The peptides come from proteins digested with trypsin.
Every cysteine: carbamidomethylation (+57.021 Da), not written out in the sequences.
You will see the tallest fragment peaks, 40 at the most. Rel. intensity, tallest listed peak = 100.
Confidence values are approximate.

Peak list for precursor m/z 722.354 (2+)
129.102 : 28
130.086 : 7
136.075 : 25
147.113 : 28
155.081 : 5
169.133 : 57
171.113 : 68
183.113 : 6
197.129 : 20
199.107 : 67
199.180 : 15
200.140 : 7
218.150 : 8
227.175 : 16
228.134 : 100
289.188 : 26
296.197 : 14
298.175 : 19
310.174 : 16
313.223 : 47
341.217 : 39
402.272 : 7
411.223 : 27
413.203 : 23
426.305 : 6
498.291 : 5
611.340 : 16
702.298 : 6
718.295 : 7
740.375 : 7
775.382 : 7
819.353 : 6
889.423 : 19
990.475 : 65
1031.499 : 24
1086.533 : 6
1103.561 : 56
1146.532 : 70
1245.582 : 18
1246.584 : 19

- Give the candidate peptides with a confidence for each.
  1. TPVN(deam)GSFESITYK, firm

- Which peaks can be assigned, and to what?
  [(129.102, "y1-H2O"), (130.086, "y1-NH3"), (136.075, "imm(Y)"), (147.113, "y1"), (169.133, "internal PV-CO"), (171.113, "a2"), (197.129, "internal PV"), (199.107, "b2"), (298.175, "b3"), (310.174, "y2"), (411.223, "y3"), (413.203, "b4"), (611.340, "y5"), (740.375, "y6"), (1031.499, "y9"), (1146.532, "y10"), (1245.582, "y11"), (1246.584, "y11 isotope")]

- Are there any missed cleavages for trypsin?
  Zero missed sites.

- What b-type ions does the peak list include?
  b2, b3 and b4.

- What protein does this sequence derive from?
  Polyisoprenoid-binding protein (DD751_01905, A0A1V3AAV3, Helicobacter pylori), residues 38 to 50; number of other genes with the same peptide: 22.